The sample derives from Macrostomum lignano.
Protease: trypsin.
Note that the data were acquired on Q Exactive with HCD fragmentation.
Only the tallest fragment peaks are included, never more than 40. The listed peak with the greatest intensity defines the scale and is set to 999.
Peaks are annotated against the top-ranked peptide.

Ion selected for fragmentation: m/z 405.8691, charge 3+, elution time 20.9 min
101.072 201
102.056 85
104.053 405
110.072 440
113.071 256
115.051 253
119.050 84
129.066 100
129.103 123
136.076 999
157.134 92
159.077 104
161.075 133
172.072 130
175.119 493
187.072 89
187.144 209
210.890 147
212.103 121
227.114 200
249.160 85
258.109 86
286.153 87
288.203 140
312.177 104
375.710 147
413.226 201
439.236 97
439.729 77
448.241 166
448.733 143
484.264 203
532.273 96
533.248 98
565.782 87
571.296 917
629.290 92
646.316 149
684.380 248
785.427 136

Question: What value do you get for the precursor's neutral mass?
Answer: 1214.585 Da [(m/z − 1.00728) × 3].

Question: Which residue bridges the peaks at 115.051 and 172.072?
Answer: Gap 57.021: glycine (G), residue mass 57.021.

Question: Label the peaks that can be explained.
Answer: imm(Q) at 101.072, imm(M) at 104.053, imm(H) at 110.072, b2 at 115.051, int(SA) at 159.077, b3 at 172.072, y1 at 175.119, y5++ at 286.153, y2 at 312.177, y3 at 413.226, y8-H2O++ at 448.241, y8-NH3++ at 448.733, y4 at 484.264, y5 at 571.296, y6 at 684.380, y7 at 785.427

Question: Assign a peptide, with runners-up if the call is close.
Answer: GGGMQTISATHR
Match confidence: 99%
Other contenders: none found

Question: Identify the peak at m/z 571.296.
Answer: The ion y5 accounts for m/z 571.296: the last 5 residues (SATHR), charge 1+.

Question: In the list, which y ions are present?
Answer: y1, y2, y3, y4, y5, y6 and y7.